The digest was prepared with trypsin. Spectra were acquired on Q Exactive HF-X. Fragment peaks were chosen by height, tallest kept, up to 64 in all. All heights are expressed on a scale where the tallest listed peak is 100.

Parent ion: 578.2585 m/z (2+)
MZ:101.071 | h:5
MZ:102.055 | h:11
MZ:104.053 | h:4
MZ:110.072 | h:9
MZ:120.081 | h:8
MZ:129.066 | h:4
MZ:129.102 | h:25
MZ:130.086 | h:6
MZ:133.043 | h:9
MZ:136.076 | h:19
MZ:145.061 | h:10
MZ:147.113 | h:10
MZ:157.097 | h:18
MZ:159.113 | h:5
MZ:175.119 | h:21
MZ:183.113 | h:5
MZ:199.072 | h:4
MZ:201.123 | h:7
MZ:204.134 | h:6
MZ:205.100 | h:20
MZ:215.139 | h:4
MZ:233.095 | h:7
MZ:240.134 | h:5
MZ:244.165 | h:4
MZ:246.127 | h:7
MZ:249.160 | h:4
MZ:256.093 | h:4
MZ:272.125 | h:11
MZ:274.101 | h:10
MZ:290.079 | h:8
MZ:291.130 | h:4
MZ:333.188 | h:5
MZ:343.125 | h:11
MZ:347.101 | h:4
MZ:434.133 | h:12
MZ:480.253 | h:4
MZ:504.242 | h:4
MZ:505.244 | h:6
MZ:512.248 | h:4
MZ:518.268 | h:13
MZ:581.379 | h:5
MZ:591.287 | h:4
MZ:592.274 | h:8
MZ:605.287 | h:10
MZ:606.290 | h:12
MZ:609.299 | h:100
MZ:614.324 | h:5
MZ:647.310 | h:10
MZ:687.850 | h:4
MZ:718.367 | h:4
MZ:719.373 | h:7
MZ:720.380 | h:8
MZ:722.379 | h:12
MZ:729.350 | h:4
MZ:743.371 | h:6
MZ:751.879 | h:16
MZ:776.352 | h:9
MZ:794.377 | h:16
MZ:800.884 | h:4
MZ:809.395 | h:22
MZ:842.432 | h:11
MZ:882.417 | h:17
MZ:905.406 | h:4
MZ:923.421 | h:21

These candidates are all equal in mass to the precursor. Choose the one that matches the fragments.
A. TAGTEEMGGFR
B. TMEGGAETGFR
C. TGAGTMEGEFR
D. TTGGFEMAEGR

B
Matched b and y ion counts: 1 for A, 6 for B, 1 for C and 1 for D.

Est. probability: 99%
Peak annotations:
- 609.299: y(5)
- 923.421: y(9)
- 175.119: y(1)
- 205.100: a(2)
- 794.377: y(8)
- 102.055: imm(E)
- 592.274: y(5)-17
- 120.081: imm(F)
- 233.095: b(2)
- 591.287: y(5)-18
- 480.253: y(4)
- 905.406: y(9)-18
- 104.053: imm(M)